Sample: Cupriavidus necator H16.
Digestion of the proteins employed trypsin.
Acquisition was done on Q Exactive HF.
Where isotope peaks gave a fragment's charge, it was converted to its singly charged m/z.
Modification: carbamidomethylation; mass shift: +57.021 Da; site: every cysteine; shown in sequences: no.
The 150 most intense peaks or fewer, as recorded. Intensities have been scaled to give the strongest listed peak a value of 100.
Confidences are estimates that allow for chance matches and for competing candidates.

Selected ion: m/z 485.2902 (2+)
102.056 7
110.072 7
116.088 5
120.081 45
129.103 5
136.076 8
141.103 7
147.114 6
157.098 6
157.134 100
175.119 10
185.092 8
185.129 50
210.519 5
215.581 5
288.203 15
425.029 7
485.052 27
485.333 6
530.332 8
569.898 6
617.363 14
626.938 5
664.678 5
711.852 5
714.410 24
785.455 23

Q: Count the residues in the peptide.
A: 9 residues.

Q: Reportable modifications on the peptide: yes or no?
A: No, nothing to report.

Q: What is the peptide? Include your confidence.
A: AIAPSLELR
Estimated confidence: confident

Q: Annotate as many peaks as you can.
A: 175.119: y1, 288.203: y2, 530.332: y4, 617.363: y5, 714.410: y6, 785.455: y7, 185.129: b2, 157.134: a2, 157.098: int PS-CO, 185.092: int PS, 102.056: imm. E

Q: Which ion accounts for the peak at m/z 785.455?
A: You are looking at y7 at m/z 785.455, which corresponds to the last 7 residues (APSLELR), charge 1+.

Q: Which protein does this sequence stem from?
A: Probable ferrisiderophore receptor protein, TonB dependent (PHG126, Q7WXJ8), residues 231 to 239; the same sequence is also encoded elsewhere (other genes: 3).

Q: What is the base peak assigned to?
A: m/z: 157.134 | Ion: a2 | Description: the first 2 residues (AI), charge 1+, minus CO